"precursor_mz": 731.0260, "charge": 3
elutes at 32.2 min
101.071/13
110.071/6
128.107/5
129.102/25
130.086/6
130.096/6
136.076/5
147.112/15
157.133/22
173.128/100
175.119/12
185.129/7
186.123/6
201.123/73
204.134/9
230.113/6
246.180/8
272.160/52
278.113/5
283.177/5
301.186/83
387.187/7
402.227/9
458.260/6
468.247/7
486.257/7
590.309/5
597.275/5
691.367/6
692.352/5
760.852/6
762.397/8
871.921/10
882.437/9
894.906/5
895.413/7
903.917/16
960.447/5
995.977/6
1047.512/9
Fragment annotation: 147.112 y1+ +K | 204.134 y2+ +G | 301.186 y3+ +P | 691.367 y7+ | 762.397 y8+ +A | 760.852 y16++ | 903.917 y19++ +GTQ | 995.977 y21++ +AI | 201.123 b2+ +TV | 272.160 b3+ +A | 895.413 b19++ | 129.102 y1-H2O+ | 130.086 y1-NH3+ | 186.123 y2-H2O+ | 283.177 y3-H2O+ | 486.257 y5-NH3+ | 871.921 y19-CH4SO++ | 894.906 y19-H2O++ | 173.128 a2+ | 157.133 AI-CO internal | 185.129 AI internal | 230.113 TQ internal | 101.071 immonium Q | 110.071 immonium H
Shortlist:
  TVAIGTQGSGHSM(ox)SVASTTTPGK	0.90
Formula: C89H151N27O35S
Bonds covered: 10 of 22
Protein's organism: Drosophila melanogaster
Measured neutral mass: 2190.056 Da
Order taken from the database: T1-V2, G5-Q7, G8-V15, S17-T19

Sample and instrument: Taxon: Drosophila melanogaster. The digesting enzyme was trypsin. For these measurements the instrument was Q Exactive and fragmentation was done by HCD.